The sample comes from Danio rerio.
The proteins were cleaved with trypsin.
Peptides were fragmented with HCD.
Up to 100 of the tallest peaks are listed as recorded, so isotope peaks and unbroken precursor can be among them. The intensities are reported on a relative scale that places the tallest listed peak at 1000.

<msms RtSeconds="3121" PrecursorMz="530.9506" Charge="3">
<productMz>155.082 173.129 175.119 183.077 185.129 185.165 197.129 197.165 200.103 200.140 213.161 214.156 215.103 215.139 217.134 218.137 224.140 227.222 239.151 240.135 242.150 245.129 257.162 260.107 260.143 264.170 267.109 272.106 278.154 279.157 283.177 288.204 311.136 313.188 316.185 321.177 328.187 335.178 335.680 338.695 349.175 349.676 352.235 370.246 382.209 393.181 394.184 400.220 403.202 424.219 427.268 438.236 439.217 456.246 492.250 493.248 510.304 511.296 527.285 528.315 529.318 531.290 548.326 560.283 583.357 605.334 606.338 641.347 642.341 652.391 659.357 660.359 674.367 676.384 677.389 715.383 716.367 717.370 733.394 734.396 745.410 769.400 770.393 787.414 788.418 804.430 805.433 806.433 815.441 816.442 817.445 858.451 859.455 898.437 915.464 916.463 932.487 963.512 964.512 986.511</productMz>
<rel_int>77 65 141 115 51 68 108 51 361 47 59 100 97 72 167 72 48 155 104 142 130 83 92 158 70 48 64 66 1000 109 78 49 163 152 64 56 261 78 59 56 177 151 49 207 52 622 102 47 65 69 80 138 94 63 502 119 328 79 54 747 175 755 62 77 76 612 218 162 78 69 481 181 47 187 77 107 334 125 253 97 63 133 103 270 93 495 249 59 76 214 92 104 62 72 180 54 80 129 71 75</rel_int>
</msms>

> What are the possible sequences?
{"KQIGTMQAQLVDMK": "high"}

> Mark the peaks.
278.154 y2; 393.181 y3; 492.250 y4; 605.334 y5; 733.394 y6; 804.430 y7; 932.487 y8; 257.162 b2; 370.246 b3; 427.268 b4; 528.315 b5; 659.357 b6; 787.414 b7; 858.451 b8; 986.511 b9; 260.143 y2-18; 715.383 y6-18; 716.367 y6-17; 915.464 y8-17; 239.151 b2-18; 240.135 b2-17; 352.235 b3-18; 510.304 b5-18; 641.347 b6-18; 321.177 b6-18(2+); 769.400 b7-18; 770.393 b7-17; 185.165 internal-LV-28; 200.103 internal-QA; 213.161 internal-LV; 214.156 internal-QI-28; 215.103 internal-VD; 242.150 internal-QI; 260.107 internal-MQ; 313.188 internal-AQL; 328.187 internal-LVD; 400.220 internal-QIGT; 403.202 internal-IGTM; 456.246 internal-QLVD; 279.157 y2 iso1; 394.184 y3 iso1; 493.248 y4 iso1; 529.318 b5 iso1; 606.338 y5 iso1; 660.359 b6 iso1; 717.370 y6-17 iso1; 734.396 y6 iso1; 788.418 b7 iso1; 805.433 y7 iso1; 806.433 y7 iso2; 859.455 b8 iso1; 916.463 y8-17 iso1

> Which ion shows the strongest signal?
m/z 278.154, ion y2, the last 2 residues (MK), charge 1+.

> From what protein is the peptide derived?
Myosin-9 isoform X1 (myh9b, A0AC58J082), residues 1360 to 1373.

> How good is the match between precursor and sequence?
Since the calculated m/z is 530.9496, the error works out to +1.9 ppm.